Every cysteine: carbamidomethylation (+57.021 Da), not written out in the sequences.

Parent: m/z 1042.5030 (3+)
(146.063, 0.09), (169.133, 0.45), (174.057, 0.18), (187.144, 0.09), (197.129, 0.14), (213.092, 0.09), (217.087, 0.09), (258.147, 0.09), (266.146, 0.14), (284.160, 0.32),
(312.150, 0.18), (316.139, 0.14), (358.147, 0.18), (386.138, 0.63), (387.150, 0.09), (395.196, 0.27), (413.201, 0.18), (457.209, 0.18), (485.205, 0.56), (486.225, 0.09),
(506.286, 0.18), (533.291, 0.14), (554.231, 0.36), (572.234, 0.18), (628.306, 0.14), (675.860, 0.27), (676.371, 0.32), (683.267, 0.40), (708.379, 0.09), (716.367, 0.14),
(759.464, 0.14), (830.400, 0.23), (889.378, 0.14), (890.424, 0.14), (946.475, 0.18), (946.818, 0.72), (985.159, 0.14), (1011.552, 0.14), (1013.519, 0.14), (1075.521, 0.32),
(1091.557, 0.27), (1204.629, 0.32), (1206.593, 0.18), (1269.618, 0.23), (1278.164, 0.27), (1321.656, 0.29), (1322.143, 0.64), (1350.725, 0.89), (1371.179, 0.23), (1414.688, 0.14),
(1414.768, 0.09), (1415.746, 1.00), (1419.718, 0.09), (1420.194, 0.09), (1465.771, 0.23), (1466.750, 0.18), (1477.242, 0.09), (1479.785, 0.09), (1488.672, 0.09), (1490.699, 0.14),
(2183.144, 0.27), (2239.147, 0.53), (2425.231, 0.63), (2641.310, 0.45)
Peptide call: (ac)-MDPVSEWGNTSLTTVDPEIHDLIEKEK
Est. probability: 0.90
Mods: acetylation on the N-terminus
Formula: C136H213N33O49S
Monoisotopic mass: 3124.4911 Da
Matched intensity: 50%
Backbone bonds with an ion: 13 of 26
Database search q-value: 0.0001
Source protein: Serine hydroxymethyltransferase (CEY00_Acc00145, A0A2R6S042)
Protein positions: 1-27
Order not fixed by the main ion series: N9-V15, P17-I19, H20-D21, E24-K27
Explained peaks: 1350.725 is y11, 386.138 is b3, 2425.231 is y21, 485.205 is b4, 2239.147 is y20, 169.133 is internal PV-CO, 2641.310 is y23, 683.267 is b6-H2O, 554.231 is b5-H2O, 284.160 is internal PVS, 675.860 is y11^2, 1091.557 is y19^2, 1465.771 is y12, 946.475 is y25^3, 174.057 is b1, 358.147 is a3, 413.201 is internal PVSE, 457.209 is a4, 506.286 is y8^2, 572.234 is b5, 197.129 is internal PV, 533.291 is y4, 759.464 is y6, 1011.552 is y8, 146.063 is a1, 258.147 is y2-H2O

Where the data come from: Derived from Actinidia chinensis. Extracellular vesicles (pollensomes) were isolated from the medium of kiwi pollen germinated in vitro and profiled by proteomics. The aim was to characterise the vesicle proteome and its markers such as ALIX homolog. Recorded for this sample: material: extracellular vesicles from pollen; treatment: germinated pollen; medium: germination medium (10% sucrose, boric acid, calcium nitrate). Digestion of the proteins employed trypsin. Acquired on TripleTOF 6600.